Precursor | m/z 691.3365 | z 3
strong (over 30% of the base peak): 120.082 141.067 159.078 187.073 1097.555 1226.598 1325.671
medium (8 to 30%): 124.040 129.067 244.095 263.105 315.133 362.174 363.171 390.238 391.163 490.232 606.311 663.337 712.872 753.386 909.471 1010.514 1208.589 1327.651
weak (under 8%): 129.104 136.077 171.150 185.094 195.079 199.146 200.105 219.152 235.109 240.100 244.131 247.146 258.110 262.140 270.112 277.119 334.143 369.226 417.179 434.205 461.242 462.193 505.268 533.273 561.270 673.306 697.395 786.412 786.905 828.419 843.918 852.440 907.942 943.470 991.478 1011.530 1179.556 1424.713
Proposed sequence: GEAGADFVVESTGVFTDKDK, probability 99%
Mods: none
Mass error: +6.3 ppm
Explained intensity: 78%
Bond coverage: 17 of 19
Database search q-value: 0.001
Observed mass: 2070.988 Da
Order not shown by the fragments: G1-E2, D19-K20
Fragment ions:
120.082 → Imm-F
129.067 → internal AG
129.104 → y1-H2O
159.078 → a2
171.150 → internal VV-CO
187.073 → b2
199.146 → internal VV
200.105 → internal AGA
219.152 → internal FV-CO
235.109 → internal DF-CO
240.100 → b3-H2O
244.095 → internal GAD
244.131 → y2-H2O
247.146 → internal FV
258.110 → b3
262.140 → y2
263.105 → internal DF
315.133 → b4
334.143 → internal ADF
362.174 → internal DFV
390.238 → y3
391.163 → internal GADF
461.242 → internal DFVV
505.268 → y4
606.311 → y5
663.337 → y12++
712.872 → y13++
753.386 → y6
786.412 → y14++
843.918 → y15++
852.440 → y7
907.942 → y17++
909.471 → y8
943.470 → y18++
1010.514 → y9
1097.555 → y10
1208.589 → y11-H2O
1226.598 → y11
1325.671 → y12
1424.713 → y13

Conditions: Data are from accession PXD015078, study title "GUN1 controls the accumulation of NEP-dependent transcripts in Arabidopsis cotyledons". In terms of species, the sample is from Arabidopsis thaliana. Experimental condition: strain: Col-0; genotype: wild type; material: seedlings (cotyledons); treatment: lincomycin; time: 6 days after sowing; extract: soluble protein fraction. The digest was prepared with trypsin. These spectra were measured on Q Exactive.